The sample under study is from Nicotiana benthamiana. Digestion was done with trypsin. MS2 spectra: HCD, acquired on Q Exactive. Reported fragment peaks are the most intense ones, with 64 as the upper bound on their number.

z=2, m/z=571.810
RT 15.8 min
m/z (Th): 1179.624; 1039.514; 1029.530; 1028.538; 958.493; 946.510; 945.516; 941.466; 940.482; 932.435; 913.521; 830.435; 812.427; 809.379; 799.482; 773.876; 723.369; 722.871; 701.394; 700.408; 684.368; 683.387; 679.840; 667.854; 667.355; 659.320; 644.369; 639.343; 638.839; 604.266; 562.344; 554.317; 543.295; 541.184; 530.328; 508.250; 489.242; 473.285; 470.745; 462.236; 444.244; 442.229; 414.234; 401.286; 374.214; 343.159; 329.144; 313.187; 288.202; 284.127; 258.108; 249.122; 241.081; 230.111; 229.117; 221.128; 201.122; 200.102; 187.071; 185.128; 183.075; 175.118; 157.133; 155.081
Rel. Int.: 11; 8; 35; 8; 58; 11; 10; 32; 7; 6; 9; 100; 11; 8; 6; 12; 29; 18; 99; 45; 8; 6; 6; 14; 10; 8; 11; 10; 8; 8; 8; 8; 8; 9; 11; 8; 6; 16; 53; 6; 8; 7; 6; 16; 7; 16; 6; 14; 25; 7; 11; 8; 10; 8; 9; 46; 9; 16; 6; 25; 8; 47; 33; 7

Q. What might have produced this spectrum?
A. LAQEGNEIIR
Match probability: 0.99
Lower-ranked matches: n/a

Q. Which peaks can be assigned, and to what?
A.
175.118: y1 +R
288.202: y2 +I
401.286: y3 +I
530.328: y4 +E
644.369: y5 +N
701.394: y6 +G
830.435: y7 +E
958.493: y8 +Q
1029.530: y9 +A
185.128: b2 +LA
313.187: b3 +Q
442.229: b4 +E
683.387: y6-H2O
684.368: y6-NH3
812.427: y7-H2O
940.482: y8-H2O
941.466: y8-NH3
470.745: y8-H2O++
157.133: a2
414.234: a4
187.071: EG internal
200.102: AQ internal
230.111: QE-CO internal
258.108: QE internal
329.144: AQE internal

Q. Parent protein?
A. Ribulose bisphosphate carboxylase large chain (rbcL, Q3C1J4, Nicotiana sylvestris), residues 437 to 446 (other genes whose proteins hold it: 1).

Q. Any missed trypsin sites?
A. None.

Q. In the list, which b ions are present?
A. b2, b3 and b4.